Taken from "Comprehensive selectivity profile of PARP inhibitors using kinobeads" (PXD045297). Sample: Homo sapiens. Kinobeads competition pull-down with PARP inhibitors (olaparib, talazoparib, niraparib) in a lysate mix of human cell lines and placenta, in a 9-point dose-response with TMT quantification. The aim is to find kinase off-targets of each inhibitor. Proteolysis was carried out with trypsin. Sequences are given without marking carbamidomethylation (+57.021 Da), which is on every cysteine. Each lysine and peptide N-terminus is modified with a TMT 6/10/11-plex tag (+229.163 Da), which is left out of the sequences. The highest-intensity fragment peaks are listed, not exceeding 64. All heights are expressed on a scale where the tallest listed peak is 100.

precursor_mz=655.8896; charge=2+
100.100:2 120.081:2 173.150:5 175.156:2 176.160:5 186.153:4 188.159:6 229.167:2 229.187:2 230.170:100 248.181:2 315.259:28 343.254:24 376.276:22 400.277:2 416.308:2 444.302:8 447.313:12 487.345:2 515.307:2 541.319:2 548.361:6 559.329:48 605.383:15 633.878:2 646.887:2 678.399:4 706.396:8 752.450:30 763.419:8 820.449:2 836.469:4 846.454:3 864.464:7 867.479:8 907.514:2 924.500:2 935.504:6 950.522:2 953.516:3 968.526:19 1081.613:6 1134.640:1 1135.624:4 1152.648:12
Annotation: 376.276 = y1+ | 447.313 = y2+ | 548.361 = y3+ | 605.383 = y4+ | 752.450 = y5+ | 867.479 = y6+ | 968.526 = y7+ | 343.254 = b1+ | 444.302 = b2+ | 559.329 = b3+ | 706.396 = b4+ | 763.419 = b5+ | 864.464 = b6+ | 935.504 = b7+ | 950.522 = y7-H2O+ | 541.319 = b3-H2O+ | 846.454 = b6-H2O+ | 315.259 = a1+ | 416.308 = a2+ | 678.399 = a4+ | 836.469 = a6+ | 907.514 = a7+ | 646.887 = prec-H2O++ | 120.081 = imm F | 230.170 = whole tag
Suggested sequence: ITDFGTAK
Conf.: firm, 99%
Modified residues: only the fixed ones; Formula: C54[13C]8H101N11[15N]2O17; Calculated mass: 1309.7647 Da; Mass error: -0.1 ppm; Backbone bonds with an ion: 7 of 7; Peptide ends: one end was not made by the enzyme; Order not fixed by the main ion series: none